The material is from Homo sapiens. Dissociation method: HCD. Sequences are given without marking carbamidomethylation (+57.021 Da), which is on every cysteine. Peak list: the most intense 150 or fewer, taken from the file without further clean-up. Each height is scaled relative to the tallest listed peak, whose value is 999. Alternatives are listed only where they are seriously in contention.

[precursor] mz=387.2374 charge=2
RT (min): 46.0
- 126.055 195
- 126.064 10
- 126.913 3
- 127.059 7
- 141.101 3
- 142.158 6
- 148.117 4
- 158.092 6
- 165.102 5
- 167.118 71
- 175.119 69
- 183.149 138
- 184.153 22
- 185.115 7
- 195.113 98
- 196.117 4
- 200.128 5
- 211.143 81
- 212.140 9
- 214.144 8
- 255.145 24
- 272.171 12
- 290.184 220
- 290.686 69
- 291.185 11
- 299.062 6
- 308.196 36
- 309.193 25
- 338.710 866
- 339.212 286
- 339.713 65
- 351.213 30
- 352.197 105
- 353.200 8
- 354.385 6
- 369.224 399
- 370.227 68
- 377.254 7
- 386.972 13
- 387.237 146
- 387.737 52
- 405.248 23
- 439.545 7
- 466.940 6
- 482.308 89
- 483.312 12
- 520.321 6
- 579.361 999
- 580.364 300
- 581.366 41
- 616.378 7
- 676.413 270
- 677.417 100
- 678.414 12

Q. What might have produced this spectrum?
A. PPPLPPR
Reliability: 99%
Could also be: n/a

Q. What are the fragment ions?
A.
579.36	y5
338.71	y6^2
369.22	y3
580.36	y5+i
339.21	y6^2+i
676.41	y6
290.18	y5^2
387.24	prec^2
183.15	internal PL-28
352.20	y3-17
677.42	y6+i
195.11	b2
482.31	y4
211.14	internal PL
167.12	a2
175.12	y1
290.69	y5^2+i
370.23	y3+i
339.71	y6^2+2i
387.74	prec^2+i
581.37	y5+2i
308.20	internal PPL
351.21	y3-18
255.15	y2-17
405.25	b4
184.15	internal PL-28+i
483.31	y4+i
272.17	y2
678.41	y6+2i
291.19	y5^2+2i
353.20	y3-17+i
377.25	a4
158.09	y1-17
196.12	b2+i